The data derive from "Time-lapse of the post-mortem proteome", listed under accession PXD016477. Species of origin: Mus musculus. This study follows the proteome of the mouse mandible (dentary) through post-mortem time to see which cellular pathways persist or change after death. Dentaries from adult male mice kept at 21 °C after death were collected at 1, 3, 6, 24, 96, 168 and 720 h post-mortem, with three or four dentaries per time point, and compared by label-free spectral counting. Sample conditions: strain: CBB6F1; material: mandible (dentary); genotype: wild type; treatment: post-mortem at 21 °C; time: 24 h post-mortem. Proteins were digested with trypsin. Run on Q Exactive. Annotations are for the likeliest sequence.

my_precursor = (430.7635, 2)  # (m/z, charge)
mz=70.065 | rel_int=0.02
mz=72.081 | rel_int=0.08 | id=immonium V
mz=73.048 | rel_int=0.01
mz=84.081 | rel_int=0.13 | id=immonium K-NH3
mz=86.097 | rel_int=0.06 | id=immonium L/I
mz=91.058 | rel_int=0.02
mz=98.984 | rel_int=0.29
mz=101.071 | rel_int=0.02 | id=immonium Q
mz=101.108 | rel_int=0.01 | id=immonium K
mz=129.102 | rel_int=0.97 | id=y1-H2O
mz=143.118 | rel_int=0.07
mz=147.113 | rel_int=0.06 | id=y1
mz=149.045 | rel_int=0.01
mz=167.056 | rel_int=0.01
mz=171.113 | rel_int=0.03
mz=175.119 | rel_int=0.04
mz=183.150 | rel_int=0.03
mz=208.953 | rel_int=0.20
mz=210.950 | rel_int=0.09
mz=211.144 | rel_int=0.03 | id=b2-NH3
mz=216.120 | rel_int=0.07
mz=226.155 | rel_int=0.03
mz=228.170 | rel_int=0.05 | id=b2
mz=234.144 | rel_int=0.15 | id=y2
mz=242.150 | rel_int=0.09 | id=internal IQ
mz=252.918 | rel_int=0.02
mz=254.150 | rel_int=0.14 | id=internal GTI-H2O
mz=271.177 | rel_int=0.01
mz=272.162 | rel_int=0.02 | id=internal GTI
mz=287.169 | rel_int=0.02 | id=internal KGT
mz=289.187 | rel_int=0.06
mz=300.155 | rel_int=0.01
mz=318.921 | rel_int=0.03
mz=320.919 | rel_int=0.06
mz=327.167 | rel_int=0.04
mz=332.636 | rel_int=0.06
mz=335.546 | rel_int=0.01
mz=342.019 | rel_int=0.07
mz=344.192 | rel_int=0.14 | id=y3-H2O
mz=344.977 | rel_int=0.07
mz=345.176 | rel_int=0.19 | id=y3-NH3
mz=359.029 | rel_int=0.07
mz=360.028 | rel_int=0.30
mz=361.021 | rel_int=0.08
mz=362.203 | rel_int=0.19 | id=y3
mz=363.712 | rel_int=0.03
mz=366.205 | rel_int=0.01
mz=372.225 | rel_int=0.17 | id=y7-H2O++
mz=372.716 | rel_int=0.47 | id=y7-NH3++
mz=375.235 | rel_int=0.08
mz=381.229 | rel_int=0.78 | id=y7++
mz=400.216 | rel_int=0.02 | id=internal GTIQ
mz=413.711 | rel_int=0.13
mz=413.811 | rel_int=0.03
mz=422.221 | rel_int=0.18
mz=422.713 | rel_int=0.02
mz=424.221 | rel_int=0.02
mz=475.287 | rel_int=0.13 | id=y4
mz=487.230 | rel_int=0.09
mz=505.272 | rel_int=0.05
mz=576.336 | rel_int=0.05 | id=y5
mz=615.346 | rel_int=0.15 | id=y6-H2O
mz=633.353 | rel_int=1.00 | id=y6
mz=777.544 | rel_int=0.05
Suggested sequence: VKGTIQSK
Assignment confidence: very high, 99%
Share of listed intensity explained: 67%
Bonds covered: 7 of 7
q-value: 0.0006
Protein match: Myosin-2 (Myh2, G3UW82)
Protein's organism: Mus musculus
Measured neutral mass: 859.512 Da
Specificity: one end was not made by the enzyme
Order not shown by the fragments: none